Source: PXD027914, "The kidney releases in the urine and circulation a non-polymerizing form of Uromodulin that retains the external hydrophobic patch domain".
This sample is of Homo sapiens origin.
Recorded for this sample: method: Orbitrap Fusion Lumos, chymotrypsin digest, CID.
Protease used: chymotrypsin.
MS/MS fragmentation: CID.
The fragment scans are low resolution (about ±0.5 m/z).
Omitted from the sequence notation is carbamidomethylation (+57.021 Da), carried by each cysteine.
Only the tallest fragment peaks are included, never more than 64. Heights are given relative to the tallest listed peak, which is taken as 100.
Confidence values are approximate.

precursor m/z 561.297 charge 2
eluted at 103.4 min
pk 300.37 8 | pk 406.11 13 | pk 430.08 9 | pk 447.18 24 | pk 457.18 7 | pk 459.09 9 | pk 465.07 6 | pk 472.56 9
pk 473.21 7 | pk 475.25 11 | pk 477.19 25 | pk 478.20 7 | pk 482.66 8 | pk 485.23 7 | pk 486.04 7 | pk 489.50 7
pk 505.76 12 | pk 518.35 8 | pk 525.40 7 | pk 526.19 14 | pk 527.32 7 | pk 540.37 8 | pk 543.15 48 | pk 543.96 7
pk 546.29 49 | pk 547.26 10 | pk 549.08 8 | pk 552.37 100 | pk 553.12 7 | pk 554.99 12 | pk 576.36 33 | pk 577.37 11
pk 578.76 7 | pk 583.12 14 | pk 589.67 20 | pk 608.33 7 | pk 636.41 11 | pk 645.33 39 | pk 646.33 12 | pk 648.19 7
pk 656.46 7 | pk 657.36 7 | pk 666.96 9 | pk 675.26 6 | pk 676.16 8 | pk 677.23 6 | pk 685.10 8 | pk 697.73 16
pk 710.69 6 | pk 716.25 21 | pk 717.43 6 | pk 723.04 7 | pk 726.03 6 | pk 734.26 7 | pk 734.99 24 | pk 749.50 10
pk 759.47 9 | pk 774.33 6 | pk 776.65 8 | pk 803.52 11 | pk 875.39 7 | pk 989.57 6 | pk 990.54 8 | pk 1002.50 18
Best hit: DLAFVVASQAT
Posterior probability: 0.99
Close rivals: -
Theoretical neutral mass: 1120.5764 Da
Backbone bonds with an ion: 6 of 10
From protein: IgGFc-binding protein (FCGBP, Q9Y6R7)
Protein positions: 264-274
Species: Homo sapiens
Observed mass: 1120.579 Da
Termini: one end was not made by the enzyme
Order not fixed by the main ion series: D1-F4, Q9-A10
Peaks accounted for:
pk 300.37 8 <none> | pk 406.11 13 <y4> | pk 430.08 9 <none> | pk 447.18 24 <b4> | pk 457.18 7 <none> | pk 459.09 9 <none> | pk 465.07 6 <none> | pk 472.56 9 <none>
pk 473.21 7 <none> | pk 475.25 11 <none> | pk 477.19 25 <y5> | pk 478.20 7 <y5 isotope> | pk 482.66 8 <none> | pk 485.23 7 <none> | pk 486.04 7 <none> | pk 489.50 7 <none>
pk 505.76 12 <none> | pk 518.35 8 <none> | pk 525.40 7 <none> | pk 526.19 14 <none> | pk 527.32 7 <none> | pk 540.37 8 <none> | pk 543.15 48 <none> | pk 543.96 7 <none>
pk 546.29 49 <b5> | pk 547.26 10 <b5 isotope> | pk 549.08 8 <none> | pk 552.37 100 <prec-H2O(2+)> | pk 553.12 7 <none> | pk 554.99 12 <none> | pk 576.36 33 <y6> | pk 577.37 11 <y6 isotope>
pk 578.76 7 <none> | pk 583.12 14 <none> | pk 589.67 20 <none> | pk 608.33 7 <none> | pk 636.41 11 <none> | pk 645.33 39 <b6> | pk 646.33 12 <b6 isotope> | pk 648.19 7 <none>
pk 656.46 7 <none> | pk 657.36 7 <y7-H2O> | pk 666.96 9 <none> | pk 675.26 6 <y7> | pk 676.16 8 <none> | pk 677.23 6 <none> | pk 685.10 8 <none> | pk 697.73 16 <none>
pk 710.69 6 <none> | pk 716.25 21 <b7> | pk 717.43 6 <b7 isotope> | pk 723.04 7 <none> | pk 726.03 6 <none> | pk 734.26 7 <none> | pk 734.99 24 <none> | pk 749.50 10 <none>
pk 759.47 9 <none> | pk 774.33 6 <none> | pk 776.65 8 <none> | pk 803.52 11 <b8> | pk 875.39 7 <y9-H2O> | pk 989.57 6 <y10-NH3> | pk 990.54 8 <none> | pk 1002.50 18 <b10>